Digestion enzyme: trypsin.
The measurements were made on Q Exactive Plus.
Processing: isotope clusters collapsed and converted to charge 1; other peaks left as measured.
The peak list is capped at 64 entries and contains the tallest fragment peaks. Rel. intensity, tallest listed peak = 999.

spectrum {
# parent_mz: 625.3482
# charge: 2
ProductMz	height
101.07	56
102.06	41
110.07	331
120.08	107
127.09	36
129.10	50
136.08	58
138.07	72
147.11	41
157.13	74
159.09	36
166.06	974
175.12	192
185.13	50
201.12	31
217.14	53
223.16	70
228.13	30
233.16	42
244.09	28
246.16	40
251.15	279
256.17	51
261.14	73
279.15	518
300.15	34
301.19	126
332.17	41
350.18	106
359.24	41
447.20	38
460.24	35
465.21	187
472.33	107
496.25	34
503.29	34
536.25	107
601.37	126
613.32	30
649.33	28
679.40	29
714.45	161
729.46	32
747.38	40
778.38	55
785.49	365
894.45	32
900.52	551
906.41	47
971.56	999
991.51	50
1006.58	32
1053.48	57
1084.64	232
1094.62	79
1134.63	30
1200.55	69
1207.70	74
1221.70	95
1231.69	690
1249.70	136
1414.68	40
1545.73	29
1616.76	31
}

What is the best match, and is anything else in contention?
[+27.9949]-HLADALELLAR
Estimated confidence: 90%
Other possibilities: none

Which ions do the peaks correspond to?
mz,ion
971.56,y9+
166.06,b1+
900.52,y8+
279.15,b2+
785.49,y7+
110.07,imm(H)
251.15,a2+
1084.64,y10+
175.12,y1+
465.21,b4+
714.45,y6+
1249.70,parent+
601.37,y5+
301.19,y5++
472.33,y4+
536.25,b5+
350.18,b3+
157.13,int. LA-CO
261.14,b2-H2O+
138.07,a1+
778.38,b7+
185.13,int. LA
359.24,y3+
332.17,b3-H2O+
102.06,imm(E)
246.16,y2+
447.20,b4-H2O+
300.15,int. LAD
649.33,b6+

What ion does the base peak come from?
The m/z 971.56 peak is y9+, meaning the last 9 residues (ADALELLAR), charge 1+.

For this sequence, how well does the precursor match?
By calculation the m/z is 625.3486, which means an error of -0.6 ppm.

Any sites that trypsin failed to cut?
No missed sites.

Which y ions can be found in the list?
y1, y2, y3, y4, y5, y6, y7, y8, y9 and y10.